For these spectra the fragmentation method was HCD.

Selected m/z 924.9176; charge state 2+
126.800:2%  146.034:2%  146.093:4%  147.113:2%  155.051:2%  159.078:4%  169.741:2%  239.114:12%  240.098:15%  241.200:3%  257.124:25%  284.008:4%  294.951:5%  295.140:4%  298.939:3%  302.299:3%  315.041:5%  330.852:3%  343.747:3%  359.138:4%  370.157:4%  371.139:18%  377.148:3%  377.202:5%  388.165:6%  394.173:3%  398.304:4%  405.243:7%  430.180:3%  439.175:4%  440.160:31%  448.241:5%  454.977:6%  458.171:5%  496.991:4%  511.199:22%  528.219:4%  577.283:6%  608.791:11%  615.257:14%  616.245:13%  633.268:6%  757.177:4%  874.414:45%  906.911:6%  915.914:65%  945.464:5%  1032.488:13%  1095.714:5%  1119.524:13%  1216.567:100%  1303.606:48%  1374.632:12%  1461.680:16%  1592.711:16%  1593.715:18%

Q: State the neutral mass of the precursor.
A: The m/z less the proton mass (1.00728), all multiplied by 2, is 1847.821 Da.

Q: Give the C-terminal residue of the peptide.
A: Lysine, written K.

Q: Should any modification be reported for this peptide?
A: None.

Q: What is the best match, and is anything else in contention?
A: QQMSASPSSAPAEEATEK
Estimated confidence: 99%
Not ruled out: none found

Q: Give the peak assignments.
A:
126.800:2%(none)  146.034:2%(none)  146.093:4%(none)  147.113:2%(y1)  155.051:2%(none)  159.078:4%(int(SA))  169.741:2%(none)  239.114:12%(b2-H2O)  240.098:15%(b2-NH3)  241.200:3%(none)  257.124:25%(b2)  284.008:4%(none)  294.951:5%(none)  295.140:4%(none)  298.939:3%(none)  302.299:3%(none)  315.041:5%(none)  330.852:3%(none)  343.747:3%(none)  359.138:4%(none)  370.157:4%(b3-H2O)  371.139:18%(b3-NH3)  377.148:3%(int(MSAS))  377.202:5%(y3)  388.165:6%(b3)  394.173:3%(none)  398.304:4%(none)  405.243:7%(none)  430.180:3%(none)  439.175:4%(none)  440.160:31%(none)  448.241:5%(y4)  454.977:6%(none)  458.171:5%(b4-NH3)  496.991:4%(none)  511.199:22%(none)  528.219:4%(b5-H2O)  577.283:6%(y5)  608.791:11%(y12^2)  615.257:14%(b6-H2O)  616.245:13%(b6-NH3)  633.268:6%(b6)  757.177:4%(none)  874.414:45%(y8)  906.911:6%(none)  915.914:65%(p-H2O^2)  945.464:5%(y9)  1032.488:13%(y10)  1095.714:5%(none)  1119.524:13%(y11)  1216.567:100%(y12)  1303.606:48%(y13)  1374.632:12%(y14)  1461.680:16%(y15)  1592.711:16%(y16)  1593.715:18%(y16 iso1)

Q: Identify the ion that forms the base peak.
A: You are looking at y12 at m/z 1216.567, which corresponds to the last 12 residues (PSSAPAEEATEK), charge 1+.

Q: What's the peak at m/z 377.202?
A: What appears at m/z 377.202 is y3, namely the last 3 residues (TEK), charge 1+.